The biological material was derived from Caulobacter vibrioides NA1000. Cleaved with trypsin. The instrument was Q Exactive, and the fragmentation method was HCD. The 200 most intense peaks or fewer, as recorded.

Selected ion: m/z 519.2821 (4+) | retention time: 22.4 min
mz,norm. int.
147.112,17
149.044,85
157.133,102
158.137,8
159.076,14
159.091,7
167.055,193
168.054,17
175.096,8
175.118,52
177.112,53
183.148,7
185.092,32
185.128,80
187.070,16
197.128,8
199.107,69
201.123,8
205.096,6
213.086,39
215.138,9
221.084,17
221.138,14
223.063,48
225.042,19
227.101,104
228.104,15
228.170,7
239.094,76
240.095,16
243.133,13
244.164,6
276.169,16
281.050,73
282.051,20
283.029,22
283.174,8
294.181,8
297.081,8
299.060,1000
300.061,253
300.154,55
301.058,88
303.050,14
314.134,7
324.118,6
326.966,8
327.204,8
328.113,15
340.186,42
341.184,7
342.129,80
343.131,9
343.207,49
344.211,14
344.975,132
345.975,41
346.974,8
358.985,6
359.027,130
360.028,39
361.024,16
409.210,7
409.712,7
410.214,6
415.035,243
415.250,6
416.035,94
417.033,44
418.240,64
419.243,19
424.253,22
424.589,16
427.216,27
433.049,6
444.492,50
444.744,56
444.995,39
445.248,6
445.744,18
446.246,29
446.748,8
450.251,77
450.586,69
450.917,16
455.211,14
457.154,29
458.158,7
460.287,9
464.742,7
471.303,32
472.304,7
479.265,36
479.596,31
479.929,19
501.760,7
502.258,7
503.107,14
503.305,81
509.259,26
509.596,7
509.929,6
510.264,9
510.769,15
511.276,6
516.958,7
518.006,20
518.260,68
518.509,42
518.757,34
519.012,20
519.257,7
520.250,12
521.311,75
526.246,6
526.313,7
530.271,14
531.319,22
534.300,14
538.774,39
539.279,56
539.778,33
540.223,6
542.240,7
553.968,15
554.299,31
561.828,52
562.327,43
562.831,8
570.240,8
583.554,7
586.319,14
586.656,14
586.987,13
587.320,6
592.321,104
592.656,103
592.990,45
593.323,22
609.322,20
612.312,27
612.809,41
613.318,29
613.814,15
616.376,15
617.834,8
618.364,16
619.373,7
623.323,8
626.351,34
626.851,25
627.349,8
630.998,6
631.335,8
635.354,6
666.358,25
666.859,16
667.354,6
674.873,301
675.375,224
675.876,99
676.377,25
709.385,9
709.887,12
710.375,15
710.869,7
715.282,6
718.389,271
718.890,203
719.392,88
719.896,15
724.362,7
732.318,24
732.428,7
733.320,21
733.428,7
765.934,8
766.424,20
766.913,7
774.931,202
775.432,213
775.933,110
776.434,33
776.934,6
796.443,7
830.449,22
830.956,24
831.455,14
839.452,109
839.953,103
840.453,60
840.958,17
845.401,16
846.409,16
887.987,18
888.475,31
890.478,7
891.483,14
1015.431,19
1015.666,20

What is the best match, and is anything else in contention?
LADPELSPEAVRQHLGVSR
Conf.: 99%

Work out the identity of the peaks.
y1 = 175.118; y4 = 418.240; y5 = 531.319; y7 = 796.443; y9²⁺ = 526.313; y10²⁺ = 561.828; y11²⁺ = 626.351; y12²⁺ = 674.873; y12³⁺ = 450.251; y13²⁺ = 718.389; y13³⁺ = 479.265; y14²⁺ = 774.931; y14³⁺ = 516.958; y15²⁺ = 839.452; y16²⁺ = 887.987; y16³⁺ = 592.321; y16⁴⁺ = 444.492; b2 = 185.128; b3 = 300.154; b5 = 526.246; y3-H2O = 343.207; y11-NH3²⁺ = 617.834; y12-NH3²⁺ = 666.358; y13-H2O²⁺ = 709.385; y14-NH3²⁺ = 766.424; y15-H2O²⁺ = 830.449; a2 = 157.133; int. SPE = 314.134; int. DPE-H2O = 324.118; int. PEL = 340.186; int. DPE = 342.129; int. PELS = 427.216; int. DPEL = 455.211; a2 isotope = 158.137; int. DPE isotope = 343.131; y3-H2O isotope = 344.211; y4 isotope = 419.243; y16⁴⁺ isotope = 444.744; y16⁴⁺ 2nd isotope = 444.995; y16⁴⁺ 3rd isotope = 445.248; y12³⁺ isotope = 450.586; y12³⁺ 2nd isotope = 450.917; y13³⁺ isotope = 479.596; y13³⁺ 2nd isotope = 479.929; y10²⁺ isotope = 562.327; y10²⁺ 2nd isotope = 562.831; y16³⁺ isotope = 592.656; y16³⁺ 2nd isotope = 592.990; y16³⁺ 3rd isotope = 593.323; y11²⁺ isotope = 626.851; y11²⁺ 2nd isotope = 627.349; y12-NH3²⁺ isotope = 666.859; y12²⁺ isotope = 675.375; y12²⁺ 2nd isotope = 675.876; y12²⁺ 3rd isotope = 676.377; y13-H2O²⁺ isotope = 709.887; y13²⁺ isotope = 718.890; y13²⁺ 2nd isotope = 719.392; y13²⁺ 3rd isotope = 719.896; y14²⁺ isotope = 775.432; y14²⁺ 2nd isotope = 775.933; y14²⁺ 3rd isotope = 776.434; y15-H2O²⁺ isotope = 830.956; y15-H2O²⁺ 2nd isotope = 831.455; y15²⁺ isotope = 839.953; y15²⁺ 2nd isotope = 840.453; y15²⁺ 3rd isotope = 840.958
Apparently also in the isolation window: FKPDDEIFGEGTNFKPAR (4+), giving b2 = 276.169; y4 = 471.303; b6 = 732.318; b7 = 845.401; y8 = 890.478